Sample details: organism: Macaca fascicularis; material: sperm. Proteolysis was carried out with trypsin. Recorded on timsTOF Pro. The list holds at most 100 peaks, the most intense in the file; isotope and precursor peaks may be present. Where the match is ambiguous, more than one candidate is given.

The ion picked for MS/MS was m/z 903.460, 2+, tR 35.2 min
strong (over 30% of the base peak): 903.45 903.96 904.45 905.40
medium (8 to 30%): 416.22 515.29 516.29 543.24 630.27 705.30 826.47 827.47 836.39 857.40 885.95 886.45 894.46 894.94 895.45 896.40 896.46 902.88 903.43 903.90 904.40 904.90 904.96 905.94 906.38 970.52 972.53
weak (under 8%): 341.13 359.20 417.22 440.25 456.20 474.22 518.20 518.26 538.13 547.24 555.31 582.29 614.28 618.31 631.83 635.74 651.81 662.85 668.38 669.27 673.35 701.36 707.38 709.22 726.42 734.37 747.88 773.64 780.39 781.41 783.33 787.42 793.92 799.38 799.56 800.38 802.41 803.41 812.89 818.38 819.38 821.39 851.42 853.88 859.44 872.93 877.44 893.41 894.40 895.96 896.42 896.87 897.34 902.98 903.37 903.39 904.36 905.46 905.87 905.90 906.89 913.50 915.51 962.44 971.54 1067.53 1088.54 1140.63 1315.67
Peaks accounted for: y3 (359.20) | y4 (416.22) | y4+i (417.22) | b5-H2O (474.22) | y5 (515.29) | y5+i (516.29) | internal PTIVGS (555.31) | y15²⁺ (701.36) | b8-H2O (705.30) | y17²⁺ (802.41) | b9-H2O (818.38) | b9-H2O+i (819.38) | y8 (826.47) | y8+i (827.47) | b9 (836.39) | b10 (893.41) | p-H2O²⁺ (894.46) | p-NH3²⁺ (894.94) | p-NH3²⁺+i (895.45) | p²⁺ (903.45) | p²⁺+i (903.96) | p²⁺+2i (904.45) | p²⁺+3i (904.96) | y9 (913.50) | b11-H2O (962.44) | y10 (970.52) | y12 (1140.63)
Proposed peptide: TTTTSSSGLGSPTIVGSPR
ID confidence: 99%
PTMs: none; Chemical formula: C74H128N22O30; Share of listed intensity explained: 48%; Bond coverage: 9 of 18; Termini: one end was not made by the enzyme; Residues the ladder does not order: G8-L9, P12-I14, S17-R19